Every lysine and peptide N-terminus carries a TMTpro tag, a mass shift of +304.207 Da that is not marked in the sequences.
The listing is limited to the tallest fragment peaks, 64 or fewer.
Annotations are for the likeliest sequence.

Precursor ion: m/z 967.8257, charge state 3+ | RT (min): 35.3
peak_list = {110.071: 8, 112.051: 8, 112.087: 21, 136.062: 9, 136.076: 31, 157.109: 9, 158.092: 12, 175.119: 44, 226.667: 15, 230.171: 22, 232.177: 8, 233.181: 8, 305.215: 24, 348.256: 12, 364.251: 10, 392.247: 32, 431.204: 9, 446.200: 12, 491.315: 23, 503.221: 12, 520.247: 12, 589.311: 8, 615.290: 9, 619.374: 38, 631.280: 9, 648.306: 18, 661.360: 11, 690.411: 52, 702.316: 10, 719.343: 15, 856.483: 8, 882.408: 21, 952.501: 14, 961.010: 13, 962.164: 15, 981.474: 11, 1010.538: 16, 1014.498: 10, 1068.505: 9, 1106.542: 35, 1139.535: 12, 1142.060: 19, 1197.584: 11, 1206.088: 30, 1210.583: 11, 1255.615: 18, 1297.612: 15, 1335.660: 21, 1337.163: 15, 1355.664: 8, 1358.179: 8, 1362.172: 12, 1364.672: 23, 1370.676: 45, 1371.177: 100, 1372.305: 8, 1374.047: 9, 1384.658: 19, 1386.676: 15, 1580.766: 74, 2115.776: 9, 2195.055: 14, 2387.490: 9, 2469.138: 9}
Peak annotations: {"y1 +R": 175.119, "y6": 520.247, "y8 +GA": 648.306, "y9 +A": 719.343, "y10 +Y": 882.408, "y11 +V": 981.474, "y12 +S": 1068.505, "y13 +A": 1139.535, "y14 +A": 1210.583, "y15 +S": 1297.612, "y18 +PVS": 1580.766, "y22²⁺": 1014.498, "y24²⁺ +PS": 1106.542, "y25²⁺ +A": 1142.060, "y26²⁺ +Q": 1206.088, "y27²⁺ +V": 1255.615, "b1 +S": 392.247, "b2 +V": 491.315, "b3 +Q": 619.374, "b4 +A": 690.411, "b10²⁺": 661.360, "b17²⁺": 961.010, "b18²⁺ +V": 1010.538, "y1-H2O": 157.109, "y1-NH3": 158.092, "y5-NH3": 446.200, "y6-NH3": 503.221, "y8-NH3": 631.280, "y9-NH3": 702.316, "y24-NH3": 2195.055, "y26-NH3²⁺": 1197.584, "b6-H2O": 856.483, "b17-NH3²⁺": 952.501, "b27-NH3²⁺": 1355.664, "a1": 364.251, "p-NH3³⁺": 962.164, "imm. R-NH3": 112.087, "imm. Y": 136.076, "tag ion": 305.215}
Leading candidate: SVQAPSYGARPVSSAASVYAGAGGSGSR
Confidence: high, 99%
Modifications: only the fixed ones
Formula: C117[13C]7H198N36[15N]2O42
Calculated mass: 2900.4701 Da
Precursor error: -5.1 ppm
Intensity explained: 64%
Backbone bonds with an ion: 16 of 27
Protein match: Keratin, type I cytoskeletal 18 (KRT18, P05783)
Taxon: Homo sapiens

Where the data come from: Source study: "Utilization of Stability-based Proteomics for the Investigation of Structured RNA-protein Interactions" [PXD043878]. Species sampled: Homo sapiens. Protease: trypsin. Run on Orbitrap Exploris 480, fragmented with HCD.